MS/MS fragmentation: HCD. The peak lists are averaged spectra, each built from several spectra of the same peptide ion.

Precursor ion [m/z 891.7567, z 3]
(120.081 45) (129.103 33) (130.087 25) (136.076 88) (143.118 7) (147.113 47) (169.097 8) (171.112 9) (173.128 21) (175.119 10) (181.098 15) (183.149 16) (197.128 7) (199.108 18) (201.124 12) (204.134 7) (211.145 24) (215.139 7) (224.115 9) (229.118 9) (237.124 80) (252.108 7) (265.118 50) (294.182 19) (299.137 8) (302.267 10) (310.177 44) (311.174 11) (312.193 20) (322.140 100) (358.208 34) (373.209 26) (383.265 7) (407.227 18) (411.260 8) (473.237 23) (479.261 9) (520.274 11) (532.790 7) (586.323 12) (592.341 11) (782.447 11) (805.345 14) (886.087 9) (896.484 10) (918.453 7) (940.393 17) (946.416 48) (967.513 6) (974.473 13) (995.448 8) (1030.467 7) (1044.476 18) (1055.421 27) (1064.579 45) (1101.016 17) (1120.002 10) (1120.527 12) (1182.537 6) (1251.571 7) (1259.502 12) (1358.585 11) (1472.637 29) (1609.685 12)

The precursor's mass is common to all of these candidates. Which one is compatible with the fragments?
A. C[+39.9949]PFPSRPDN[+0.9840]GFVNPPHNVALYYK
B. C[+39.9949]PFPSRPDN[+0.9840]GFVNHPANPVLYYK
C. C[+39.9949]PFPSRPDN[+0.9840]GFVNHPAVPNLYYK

Choose B, C[+39.9949]PFPSRPDN[+0.9840]GFVNHPANPVLYYK.

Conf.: secure, 99%
Fragment assignments: 136.076 -> imm(Y), 237.124 -> y3^2, 946.416 -> b17^2, 147.113 -> y1, 1064.579 -> y9, 120.081 -> imm(F), 310.177 -> y2, 129.103 -> y1-H2O, 1472.637 -> b13, 1055.421 -> b9, 130.087 -> y1-NH3, 473.237 -> y3, 1044.476 -> b19^2, 940.393 -> b8, 1101.016 -> b20^2, 805.345 -> b14^2, 1259.502 -> b11, 1609.685 -> b14, 586.323 -> y4, 1358.585 -> b12, 311.174 -> internal NPV, 782.447 -> y6, 592.341 -> internal PANPVL, 896.484 -> y7, 224.115 -> internal NH-CO, 886.087 -> p-NH3^3, 479.261 -> internal PANPV, 169.097 -> internal PA, 252.108 -> internal NH, 532.790 -> y9^2, 197.128 -> internal PV, 967.513 -> y8, 1182.537 -> b21^2